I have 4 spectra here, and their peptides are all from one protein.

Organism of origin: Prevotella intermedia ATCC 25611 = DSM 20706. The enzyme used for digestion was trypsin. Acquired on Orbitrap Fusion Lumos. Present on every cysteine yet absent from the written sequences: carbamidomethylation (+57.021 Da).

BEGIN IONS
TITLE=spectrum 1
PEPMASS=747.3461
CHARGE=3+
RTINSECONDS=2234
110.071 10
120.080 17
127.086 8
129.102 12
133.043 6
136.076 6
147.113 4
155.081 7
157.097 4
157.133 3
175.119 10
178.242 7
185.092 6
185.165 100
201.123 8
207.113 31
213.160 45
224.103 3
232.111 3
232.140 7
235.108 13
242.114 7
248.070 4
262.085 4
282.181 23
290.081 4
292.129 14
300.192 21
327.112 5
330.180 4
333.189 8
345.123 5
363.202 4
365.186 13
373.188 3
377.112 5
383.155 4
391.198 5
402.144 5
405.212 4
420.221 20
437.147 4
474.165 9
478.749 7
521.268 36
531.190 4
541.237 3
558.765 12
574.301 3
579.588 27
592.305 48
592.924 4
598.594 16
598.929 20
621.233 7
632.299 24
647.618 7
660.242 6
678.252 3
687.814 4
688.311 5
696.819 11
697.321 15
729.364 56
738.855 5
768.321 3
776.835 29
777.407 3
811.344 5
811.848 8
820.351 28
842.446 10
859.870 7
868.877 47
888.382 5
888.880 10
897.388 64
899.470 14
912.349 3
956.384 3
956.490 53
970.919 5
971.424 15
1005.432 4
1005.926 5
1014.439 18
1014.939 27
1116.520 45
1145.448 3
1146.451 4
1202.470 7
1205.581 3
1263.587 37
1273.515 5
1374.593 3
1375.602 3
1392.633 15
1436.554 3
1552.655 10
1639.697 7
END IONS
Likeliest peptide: VISFGPSCEFCGGIHATSTGR - 0.99
Assignments: imm(H) 110.071; imm(F) 120.080; int GP-CO 127.086; imm(C(cam)) 133.043; int GP 155.081; int PS-CO 157.097; y1 175.119; int PS 185.092; a2 185.165; int IS 201.123; int SF-CO 207.113; b2 213.160; int GPS-H2O 224.103; y2 232.140; int SF 235.108; int GPS 242.114; int SC 248.070; int CE-CO 262.085; b3-H2O 282.181; int CE 290.081; int SFG 292.129; b3 300.192; int PSC-H2O 327.112; y3 333.189; int PSC 345.123; y7 2+ 365.186; int SCE 377.112; int GPSC 402.144; int ISFG 405.212; y4 420.221; int CEF 437.147; int PSCE 474.165; y10 2+ 478.749; y5 521.268; y11 2+ 558.765; y6 592.305; int PSCEF 621.233; y12 2+ 632.299; y18 3+ 647.618; y13-H2O 2+ 687.814; y13-NH3 2+ 688.311; y13 2+ 696.819; y13 2+ 13C 697.321; y7 729.364; y14-NH3 2+ 768.321; y14 2+ 776.835; y15-H2O 2+ 811.344; y15-H2O 2+ 13C 811.848; y15 2+ 820.351; y8 842.446; y16-H2O 2+ 859.870; y16 2+ 868.877; y17-H2O 2+ 888.382; y17-NH3 2+ 888.880; y17 2+ 897.388; y9 899.470; y10 956.490; y18 2+ 970.919; y19-H2O 2+ 1005.432; y19-NH3 2+ 1005.926; y19 2+ 1014.439; y19 2+ 13C 1014.939; y11 1116.520; y12 1263.587; y13-NH3 1375.602; y13 1392.633; y14 1552.655; y15 1639.697

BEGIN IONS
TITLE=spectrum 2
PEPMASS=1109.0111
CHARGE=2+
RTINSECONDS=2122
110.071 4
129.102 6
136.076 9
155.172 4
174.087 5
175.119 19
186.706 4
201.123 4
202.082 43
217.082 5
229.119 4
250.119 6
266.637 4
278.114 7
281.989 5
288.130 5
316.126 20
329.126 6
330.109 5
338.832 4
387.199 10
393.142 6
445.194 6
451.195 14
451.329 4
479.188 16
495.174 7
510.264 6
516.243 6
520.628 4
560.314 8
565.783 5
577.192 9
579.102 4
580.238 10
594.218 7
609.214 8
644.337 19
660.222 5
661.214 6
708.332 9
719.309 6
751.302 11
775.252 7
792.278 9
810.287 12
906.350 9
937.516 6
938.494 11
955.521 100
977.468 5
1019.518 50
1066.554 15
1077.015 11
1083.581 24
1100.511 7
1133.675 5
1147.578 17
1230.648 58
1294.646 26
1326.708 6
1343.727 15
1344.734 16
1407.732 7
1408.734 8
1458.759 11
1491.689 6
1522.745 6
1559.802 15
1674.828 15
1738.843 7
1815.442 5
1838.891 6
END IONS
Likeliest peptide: NSNYDTDIFQPTIKEM[Oxidation]ER - 0.99
Assignments: imm(Y) 136.076; a2 174.087; y1 175.119; b2 202.082; a3 288.130; b3 316.126; y3-CH4SO 387.199; int NYD 393.142; int DTDI 445.194; y3 451.195; b4 479.188; int YDTD 495.174; y4-CH4SO 516.243; y9-NH3 2+ 565.783; b5-NH3 577.192; y4 580.238; b5 594.218; y5-CH4SO 644.337; y5 708.332; b7-H2O 792.278; b7 810.287; b8-NH3 906.350; y8-CH4SO 955.521; y8 1019.518; precursor-CH4SO 2+ 1077.015; y9-CH4SO 1083.581; y9 1147.578; y10-CH4SO 1230.648; y10 1294.646; y11-CH4SO 1343.727; y11-CH4SO 13C 1344.734; y11 1407.732; y11 13C 1408.734; y12-CH4SO 1458.759; b13-H2O 1491.689; y12 1522.745; y13-CH4SO 1559.802; y14-CH4SO 1674.828; y14 1738.843

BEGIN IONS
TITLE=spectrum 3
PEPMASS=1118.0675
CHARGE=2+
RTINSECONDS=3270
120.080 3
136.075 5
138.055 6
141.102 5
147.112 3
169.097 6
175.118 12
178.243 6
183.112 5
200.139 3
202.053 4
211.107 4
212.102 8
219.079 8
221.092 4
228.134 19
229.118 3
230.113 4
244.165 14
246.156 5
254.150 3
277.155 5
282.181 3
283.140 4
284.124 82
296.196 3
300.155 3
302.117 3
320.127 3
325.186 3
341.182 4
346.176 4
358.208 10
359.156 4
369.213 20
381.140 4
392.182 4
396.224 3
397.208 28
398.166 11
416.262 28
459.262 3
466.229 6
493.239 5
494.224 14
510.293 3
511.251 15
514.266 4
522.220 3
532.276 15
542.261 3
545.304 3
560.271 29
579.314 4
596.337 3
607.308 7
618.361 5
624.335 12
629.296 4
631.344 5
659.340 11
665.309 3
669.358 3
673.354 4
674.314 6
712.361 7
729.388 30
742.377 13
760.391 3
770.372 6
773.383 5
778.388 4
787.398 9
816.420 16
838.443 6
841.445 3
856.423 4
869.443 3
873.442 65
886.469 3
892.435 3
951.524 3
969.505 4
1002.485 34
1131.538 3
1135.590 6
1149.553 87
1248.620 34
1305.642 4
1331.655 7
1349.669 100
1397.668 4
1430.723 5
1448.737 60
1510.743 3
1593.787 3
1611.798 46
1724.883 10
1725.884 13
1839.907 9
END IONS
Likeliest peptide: LNPADLYVTVFEGSPSEGIAR - 0.99
Assignments: imm(F) 120.080; imm(Y) 136.075; int PA-CO 141.102; int PA 169.097; y1 175.118; a2 200.139; b2-NH3 211.107; int NP 212.102; b2 228.134; int DL 229.118; y2 246.156; int LY 277.155; int NPA 283.140; int PAD 284.124; int ADL 300.155; b3 325.186; int DLY 392.182; b4 396.224; int PADL 397.208; int NPAD 398.166; y4 416.262; b5-H2O 493.239; b5-NH3 494.224; b5 511.251; y5 545.304; int PADLY 560.271; a6 596.337; b6-NH3 607.308; b6 624.335; int PADLYV 659.340; y7-NH3 712.361; y7 729.388; b7-NH3 770.372; b7 787.398; y8 816.420; y9-NH3 856.423; b8-NH3 869.443; y9 873.442; b8 886.469; b9-H2O 969.505; y10 1002.485; y11-H2O 1131.538; y11 1149.553; y12 1248.620; y13-H2O 1331.655; y13 1349.669; y14-H2O 1430.723; y14 1448.737; y15-H2O 1593.787; y15 1611.798; y16 1724.883; y16 13C 1725.884; y17 1839.907

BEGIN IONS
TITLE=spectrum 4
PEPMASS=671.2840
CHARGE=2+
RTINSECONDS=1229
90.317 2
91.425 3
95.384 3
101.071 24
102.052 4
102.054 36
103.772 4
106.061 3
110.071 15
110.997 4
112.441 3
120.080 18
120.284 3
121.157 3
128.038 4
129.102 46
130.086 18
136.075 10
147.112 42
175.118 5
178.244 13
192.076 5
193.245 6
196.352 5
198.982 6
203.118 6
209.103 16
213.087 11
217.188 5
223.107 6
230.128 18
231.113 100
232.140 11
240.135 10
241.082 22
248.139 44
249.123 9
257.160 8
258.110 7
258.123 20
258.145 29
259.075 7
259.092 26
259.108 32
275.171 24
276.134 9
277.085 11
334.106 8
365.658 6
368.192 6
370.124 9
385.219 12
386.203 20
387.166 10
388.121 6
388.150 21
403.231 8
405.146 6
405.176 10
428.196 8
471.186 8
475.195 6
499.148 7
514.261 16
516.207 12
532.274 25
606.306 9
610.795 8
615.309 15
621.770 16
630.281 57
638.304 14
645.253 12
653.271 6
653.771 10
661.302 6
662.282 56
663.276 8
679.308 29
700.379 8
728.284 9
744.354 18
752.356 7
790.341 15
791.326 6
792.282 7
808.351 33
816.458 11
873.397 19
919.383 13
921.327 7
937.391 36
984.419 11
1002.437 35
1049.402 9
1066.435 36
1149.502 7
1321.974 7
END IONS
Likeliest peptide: QFEEEM[Oxidation]EQQK - 0.99
Assignments: a1 101.071; imm(E) 102.054; imm(F) 120.080; y1-H2O 129.102; y1-NH3 130.086; y1 147.112; int EE-H2O 241.082; a2 248.139; y2-H2O 257.160; int EQ 258.110; b2-H2O 258.123; y2-NH3 258.145; int EM[Oxidation]-H2O 259.075; int EE 259.092; b2-NH3 259.108; y2 275.171; b2 276.134; int EM[Oxidation] 277.085; y3-H2O 385.219; y3-NH3 386.203; b3-H2O 387.166; b3-NH3 388.150; y3 403.231; int M[Oxidation]EQ 405.146; b3 405.176; y4-H2O 514.261; b4-H2O 516.207; y4 532.274; y5-CH4SO 615.309; b5-H2O 645.253; y5-H2O 661.302; precursor-H2O 2+ 662.282; y5 679.308; y6-CH4SO 744.354; y6-H2O 790.341; y6-NH3 791.326; b6-H2O 792.282; y6 808.351; y7-CH4SO 873.397; y7-H2O 919.383; b7-H2O 921.327; y7 937.391; y8-CH4SO 1002.437; y8 1066.435; y9-CH4SO 1149.502

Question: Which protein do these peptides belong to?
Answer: Alanine--tRNA ligase (alaS, A0AAD1BIR5).

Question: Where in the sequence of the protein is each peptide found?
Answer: LNPADLYVTVFEGSPSEGIAR (135-155), NSNYDTDIFQPTIKEMER (266-283), QFEEEMEQQK (459-468), VISFGPSCEFCGGIHATSTGR (683-703).

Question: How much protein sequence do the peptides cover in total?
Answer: Of the 901 residues in the protein, the peptides cover 70, or 8%.